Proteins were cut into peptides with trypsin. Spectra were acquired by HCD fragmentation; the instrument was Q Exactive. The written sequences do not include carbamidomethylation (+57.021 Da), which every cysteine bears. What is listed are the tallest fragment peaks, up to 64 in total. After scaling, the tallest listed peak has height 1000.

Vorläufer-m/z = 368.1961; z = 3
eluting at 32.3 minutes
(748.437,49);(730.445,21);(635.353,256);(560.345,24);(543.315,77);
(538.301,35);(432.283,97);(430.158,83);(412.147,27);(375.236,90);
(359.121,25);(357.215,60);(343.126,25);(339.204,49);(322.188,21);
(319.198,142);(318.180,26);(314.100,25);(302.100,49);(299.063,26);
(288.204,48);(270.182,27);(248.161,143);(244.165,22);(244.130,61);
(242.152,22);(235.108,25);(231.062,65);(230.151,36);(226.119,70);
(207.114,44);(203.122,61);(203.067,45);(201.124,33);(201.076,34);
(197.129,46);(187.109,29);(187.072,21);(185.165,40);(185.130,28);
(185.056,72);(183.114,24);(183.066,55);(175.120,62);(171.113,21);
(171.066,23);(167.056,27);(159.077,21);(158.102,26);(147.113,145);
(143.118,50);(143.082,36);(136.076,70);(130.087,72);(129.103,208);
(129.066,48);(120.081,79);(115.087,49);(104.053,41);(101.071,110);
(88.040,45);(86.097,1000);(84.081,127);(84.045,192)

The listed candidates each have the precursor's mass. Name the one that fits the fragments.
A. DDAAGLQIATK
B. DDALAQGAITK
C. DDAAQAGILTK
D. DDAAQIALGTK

Option A.

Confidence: 0.99
Marked peaks: 84.045 = imm. Q-NH3; 84.081 = imm. K-NH3; 86.097 = imm. L/I; 88.040 = a1; 101.071 = imm. Q; 115.087 = internal-AA-CO; 129.066 = internal-AG; 129.103 = y1-H2O; 130.087 = y1-NH3; 143.082 = internal-AA; 143.118 = internal-GL-CO; 147.113 = y1; 159.077 = internal-DA-CO; 171.113 = internal-GL; 185.130 = internal-IA; 187.072 = internal-DA; 203.067 = a2; 230.151 = y2-H2O; 231.062 = b2; 242.152 = internal-LQ; 248.161 = y2; 302.100 = b3; 319.198 = y3; 357.215 = y7-NH3++; 412.147 = b5-H2O; 430.158 = b5; 432.283 = y4; 543.315 = y5-NH3; 560.345 = y5; 730.445 = y7
Likely co-fragmented peptide: IDKLPYSIR/3 at m/z 368.88, with 175.120 = y1; 288.204 = y2; 375.236 = y3; 538.301 = y4; 635.353 = y5; 748.437 = y6